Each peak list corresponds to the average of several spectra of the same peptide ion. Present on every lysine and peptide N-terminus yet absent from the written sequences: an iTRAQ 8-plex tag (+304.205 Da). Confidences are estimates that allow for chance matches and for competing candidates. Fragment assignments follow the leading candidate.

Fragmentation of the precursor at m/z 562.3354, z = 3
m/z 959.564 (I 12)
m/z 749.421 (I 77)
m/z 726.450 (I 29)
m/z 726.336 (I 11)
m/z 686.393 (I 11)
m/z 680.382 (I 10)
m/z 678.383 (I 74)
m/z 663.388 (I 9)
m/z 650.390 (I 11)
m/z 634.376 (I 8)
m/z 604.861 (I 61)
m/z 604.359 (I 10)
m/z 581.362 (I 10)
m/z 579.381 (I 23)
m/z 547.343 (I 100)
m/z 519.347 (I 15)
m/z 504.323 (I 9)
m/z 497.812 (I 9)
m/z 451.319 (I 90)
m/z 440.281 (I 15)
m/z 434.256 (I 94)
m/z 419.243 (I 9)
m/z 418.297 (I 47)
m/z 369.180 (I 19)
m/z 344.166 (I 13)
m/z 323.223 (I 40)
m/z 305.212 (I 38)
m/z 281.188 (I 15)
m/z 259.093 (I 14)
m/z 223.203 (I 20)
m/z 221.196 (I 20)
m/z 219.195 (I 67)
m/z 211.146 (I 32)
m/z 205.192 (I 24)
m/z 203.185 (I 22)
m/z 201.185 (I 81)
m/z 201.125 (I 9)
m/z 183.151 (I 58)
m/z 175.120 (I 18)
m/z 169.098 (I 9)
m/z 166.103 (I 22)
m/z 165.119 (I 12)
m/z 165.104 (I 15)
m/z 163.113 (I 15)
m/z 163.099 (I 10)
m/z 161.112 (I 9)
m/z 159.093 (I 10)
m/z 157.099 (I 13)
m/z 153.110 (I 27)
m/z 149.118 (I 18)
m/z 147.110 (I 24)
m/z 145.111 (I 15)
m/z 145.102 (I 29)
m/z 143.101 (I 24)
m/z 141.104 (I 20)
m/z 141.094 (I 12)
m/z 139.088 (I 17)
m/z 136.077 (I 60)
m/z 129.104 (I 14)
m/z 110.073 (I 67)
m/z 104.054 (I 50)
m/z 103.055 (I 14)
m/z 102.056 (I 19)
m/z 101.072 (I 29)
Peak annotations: 451.319 [y1 +K], 579.381 [y2 +Q], 726.450 [y3 +F], 434.256 [b1 +E], 547.343 [b2 +I], 678.383 [b3 +M], 749.421 [b4 +A], 959.564 [b6 +PL], 519.347 [a2], 650.390 [a3], 101.072 [Q immonium], 102.056 [E immonium], 104.054 [M immonium], 305.212 [tag ion]
Proposed peptides:
#1 EIMAPLFQK | high
Elemental formula: C64[13C]14H129N17[15N]2O19S
Monoisotopic mass: 1683.9843 Da
Protein match: Ketol-acid reductoisomerase (NADP(+)) (ilvC, P05793)
Residues: 294-302
Species: Escherichia coli
Order taken from the database: P5-L6

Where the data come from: The sample was obtained from Escherichia coli. Spectra were acquired by HCD fragmentation.